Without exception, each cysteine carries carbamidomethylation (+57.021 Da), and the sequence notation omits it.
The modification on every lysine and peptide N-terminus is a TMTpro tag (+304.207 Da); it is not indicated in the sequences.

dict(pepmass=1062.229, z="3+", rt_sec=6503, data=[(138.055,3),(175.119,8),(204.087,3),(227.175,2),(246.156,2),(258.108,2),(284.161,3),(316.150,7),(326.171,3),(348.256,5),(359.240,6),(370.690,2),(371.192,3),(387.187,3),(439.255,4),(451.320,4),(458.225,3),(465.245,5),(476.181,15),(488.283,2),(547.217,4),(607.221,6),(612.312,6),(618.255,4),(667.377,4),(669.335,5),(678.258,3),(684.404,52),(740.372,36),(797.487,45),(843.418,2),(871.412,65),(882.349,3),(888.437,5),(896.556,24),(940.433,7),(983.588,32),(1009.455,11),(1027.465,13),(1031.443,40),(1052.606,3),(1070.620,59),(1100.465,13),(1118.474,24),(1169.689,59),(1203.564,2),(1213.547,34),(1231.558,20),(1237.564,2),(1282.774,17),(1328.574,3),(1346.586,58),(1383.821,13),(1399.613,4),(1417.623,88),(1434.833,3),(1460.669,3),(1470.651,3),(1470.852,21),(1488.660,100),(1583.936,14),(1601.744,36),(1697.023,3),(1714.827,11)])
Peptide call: CFGAMCSLDAAIISTLVSSVLPVELAR
Conf.: 99%
Also possible: none
Explained intensity: 92%
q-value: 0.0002
Annotated peaks:
1488.660 → b11
1417.623 → b10
871.412 → b5
1070.620 → y10
1169.689 → y11
1346.586 → b9
684.404 → y6
797.487 → y7
1031.443 → b6
740.372 → b4
1601.744 → b12
1213.547 → b8-H2O
983.588 → y9
1118.474 → b7
896.556 → y8
1470.852 → y14
1231.558 → b8
1282.774 → y12
476.181 → int. CSLD
1583.936 → y15
1383.821 → y13
1100.465 → b7-H2O
1714.827 → b13
175.119 → y1
316.150 → int. SLD
359.240 → y3
612.312 → b2
669.335 → b3
465.245 → b1
1399.613 → b10-H2O
439.255 → int. LPVE
667.377 → y6-NH3
1328.574 → b9-H2O
326.171 → int. PVE
1460.669 → a11
1697.023 → y16
387.187 → int. SLDA
1470.651 → b11-H2O
371.192 → int. LDAA
1052.606 → y10-H2O
258.108 → int. DAA
843.418 → a5
1203.564 → a8
227.175 → int. II
488.283 → y4
246.156 → y2

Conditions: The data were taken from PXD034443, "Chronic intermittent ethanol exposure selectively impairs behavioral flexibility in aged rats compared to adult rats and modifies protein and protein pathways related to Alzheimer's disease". The specimen is from Rattus norvegicus. The sample: material: hippocampus; time: aged (70 weeks old at start); tmt mix: ethanol gavage and water gavage rats; fraction: 1. Protease: trypsin. Acquisition instrument: Q Exactive HF.